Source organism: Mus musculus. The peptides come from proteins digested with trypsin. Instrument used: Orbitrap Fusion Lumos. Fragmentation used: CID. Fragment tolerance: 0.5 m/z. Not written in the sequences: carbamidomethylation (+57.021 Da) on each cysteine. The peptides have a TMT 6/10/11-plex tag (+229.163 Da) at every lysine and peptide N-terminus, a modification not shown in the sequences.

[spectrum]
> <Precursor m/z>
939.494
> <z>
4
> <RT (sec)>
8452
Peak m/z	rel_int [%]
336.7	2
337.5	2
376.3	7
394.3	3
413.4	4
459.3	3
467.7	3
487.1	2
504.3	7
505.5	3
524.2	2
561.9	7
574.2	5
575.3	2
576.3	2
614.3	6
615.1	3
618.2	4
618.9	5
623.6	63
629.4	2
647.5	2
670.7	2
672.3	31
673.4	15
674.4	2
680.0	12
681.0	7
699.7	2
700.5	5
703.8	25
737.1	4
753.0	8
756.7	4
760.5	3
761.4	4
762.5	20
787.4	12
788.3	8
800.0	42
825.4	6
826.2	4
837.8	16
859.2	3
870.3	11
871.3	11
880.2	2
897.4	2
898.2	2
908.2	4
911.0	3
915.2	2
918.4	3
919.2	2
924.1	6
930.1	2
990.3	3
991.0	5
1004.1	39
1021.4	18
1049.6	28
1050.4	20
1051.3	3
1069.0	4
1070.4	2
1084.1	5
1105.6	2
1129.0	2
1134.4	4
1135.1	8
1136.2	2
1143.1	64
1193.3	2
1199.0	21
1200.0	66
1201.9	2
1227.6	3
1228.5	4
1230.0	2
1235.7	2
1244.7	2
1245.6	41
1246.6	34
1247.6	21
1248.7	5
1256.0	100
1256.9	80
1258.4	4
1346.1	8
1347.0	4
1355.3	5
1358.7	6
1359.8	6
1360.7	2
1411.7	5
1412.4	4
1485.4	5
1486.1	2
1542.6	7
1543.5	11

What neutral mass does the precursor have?
From (m/z − 1.00728) × 4 we get 3753.947 Da.

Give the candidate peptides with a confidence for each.
DFHPVPSIIGINNDEYGWILPTIM[Oxidation]DPAQK
Match probability: 99%

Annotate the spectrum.
1256.0 b20^2+
623.6 y9^2+
1245.6 y9
1004.1 y15^2+
1246.6 y9 isotope
672.3 y4
1049.6 b17^2+
703.8 b11^2+
1199.0 b19^2+
1021.4 b16^2+
673.4 y4 isotope
787.4 y5
680.0 y10^2+
376.3 y1
504.3 y2
825.4 b5
1359.8 y10 isotope
1358.7 y10
826.2 b5 isotope
505.5 y2 isotope
1227.6 y9-H2O
629.4 b3
1235.7 b9

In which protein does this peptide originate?
Pyrethroid hydrolase Ces2e (Ces2e, Q8BK48), residues 331 to 359.